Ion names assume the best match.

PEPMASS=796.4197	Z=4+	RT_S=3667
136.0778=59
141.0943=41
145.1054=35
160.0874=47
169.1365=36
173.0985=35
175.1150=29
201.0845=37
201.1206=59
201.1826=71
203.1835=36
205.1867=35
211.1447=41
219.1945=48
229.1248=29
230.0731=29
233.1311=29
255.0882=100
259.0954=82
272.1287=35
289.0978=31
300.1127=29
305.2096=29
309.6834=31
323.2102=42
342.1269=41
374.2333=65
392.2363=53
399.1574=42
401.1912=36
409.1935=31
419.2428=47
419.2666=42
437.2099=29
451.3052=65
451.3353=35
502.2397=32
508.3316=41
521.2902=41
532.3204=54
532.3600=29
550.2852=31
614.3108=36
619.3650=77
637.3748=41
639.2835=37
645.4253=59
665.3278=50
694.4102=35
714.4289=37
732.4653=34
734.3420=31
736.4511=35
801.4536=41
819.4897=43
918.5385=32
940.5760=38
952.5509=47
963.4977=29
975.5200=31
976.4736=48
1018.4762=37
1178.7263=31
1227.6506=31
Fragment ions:
619.3650 → y3-H2O
645.4253 → b3
819.4897 → b5
508.3316 → y2
637.3748 → y3
736.4511 → y4
694.4102 → y10-H2O^2
732.4653 → b4
918.5385 → b6
Proposed sequence: (itraq8)-NILSSVGAEADDGMIDLLLSQVEGK(itraq8) [90%]
Mods: an iTRAQ 8-plex tag on the N-terminus and an iTRAQ 8-plex tag on K25; Elemental formula: C123[13C]14H232N34[15N]2O47S; Cleavages seen: 7 of 24; Source protein: 60S acidic ribosomal protein (Ahy_A01g004004, A0A445EUK7); Protein positions: 25-49; Precursor neutral mass: 3181.650 Da

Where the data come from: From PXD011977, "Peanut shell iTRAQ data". Source organism: Arachis hypogaea. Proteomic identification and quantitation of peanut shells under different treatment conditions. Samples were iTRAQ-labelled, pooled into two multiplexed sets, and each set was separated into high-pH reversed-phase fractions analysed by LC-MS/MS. Experimental condition: run type: fraction series; material: shell; extract: high-pH reversed-phase peptide fraction; itraq channels: mixed treatment conditions. For digestion, trypsin was used. Measured on TripleTOF 5600.